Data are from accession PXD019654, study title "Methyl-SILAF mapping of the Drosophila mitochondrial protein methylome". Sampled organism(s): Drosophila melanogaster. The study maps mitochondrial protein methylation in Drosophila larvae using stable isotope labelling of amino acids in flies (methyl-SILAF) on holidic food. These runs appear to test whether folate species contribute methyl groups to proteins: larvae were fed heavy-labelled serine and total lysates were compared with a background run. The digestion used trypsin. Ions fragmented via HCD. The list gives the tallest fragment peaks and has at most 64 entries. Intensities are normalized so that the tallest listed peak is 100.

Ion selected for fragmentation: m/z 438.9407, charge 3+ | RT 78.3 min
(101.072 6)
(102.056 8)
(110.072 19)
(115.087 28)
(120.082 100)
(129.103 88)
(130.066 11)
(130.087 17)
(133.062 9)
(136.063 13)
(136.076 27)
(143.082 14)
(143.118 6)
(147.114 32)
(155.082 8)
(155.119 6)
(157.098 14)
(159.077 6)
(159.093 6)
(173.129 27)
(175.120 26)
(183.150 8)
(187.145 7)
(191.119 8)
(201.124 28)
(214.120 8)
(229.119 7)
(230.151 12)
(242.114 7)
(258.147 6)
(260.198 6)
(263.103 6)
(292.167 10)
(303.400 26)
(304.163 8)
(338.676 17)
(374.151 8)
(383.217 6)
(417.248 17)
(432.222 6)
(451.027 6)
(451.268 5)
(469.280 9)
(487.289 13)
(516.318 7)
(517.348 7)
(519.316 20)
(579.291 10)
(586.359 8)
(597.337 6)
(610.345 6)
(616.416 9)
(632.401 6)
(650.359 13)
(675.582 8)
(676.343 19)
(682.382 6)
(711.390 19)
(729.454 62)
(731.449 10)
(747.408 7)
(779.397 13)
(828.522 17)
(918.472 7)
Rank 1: VGTTKVPLTSALK
Confidence: 99%
Other possibilities: -
Modifications: none
Chemical formula: C59H107N15O18
Monoisotopic mass: 1313.7919 Da
Mass error: +6.4 ppm
Explained intensity: 35%
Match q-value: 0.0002
From protein: Calcium-transporting ATPase sarcoplasmic/endoplasmic reticulum type (SERCA, P22700)
Protein positions: 530-542
Protein's organism: Drosophila melanogaster
Fragment matches:
(101.072 6) none
(102.056 8) none
(110.072 19) none
(115.087 28) none
(120.082 100) none
(129.103 88) a2
(130.066 11) none
(130.087 17) y1-NH3
(133.062 9) none
(136.063 13) none
(136.076 27) none
(143.082 14) none
(143.118 6) none
(147.114 32) y1
(155.082 8) none
(155.119 6) none
(157.098 14) b2
(159.077 6) none
(159.093 6) none
(173.129 27) none
(175.120 26) none
(183.150 8) none
(187.145 7) none
(191.119 8) none
(201.124 28) y4-NH3 2+
(214.120 8) none
(229.119 7) none
(230.151 12) a3
(242.114 7) none
(258.147 6) b3
(260.198 6) y2
(263.103 6) none
(292.167 10) none
(303.400 26) none
(304.163 8) none
(338.676 17) none
(374.151 8) none
(383.217 6) none
(417.248 17) none
(432.222 6) none
(451.027 6) none
(451.268 5) none
(469.280 9) b5-H2O
(487.289 13) b5
(516.318 7) none
(517.348 7) none
(519.316 20) y5
(579.291 10) none
(586.359 8) b6
(597.337 6) none
(610.345 6) none
(616.416 9) none
(632.401 6) y6
(650.359 13) none
(675.582 8) none
(676.343 19) none
(682.382 6) none
(711.390 19) none
(729.454 62) y7
(731.449 10) none
(747.408 7) none
(779.397 13) none
(828.522 17) y8
(918.472 7) none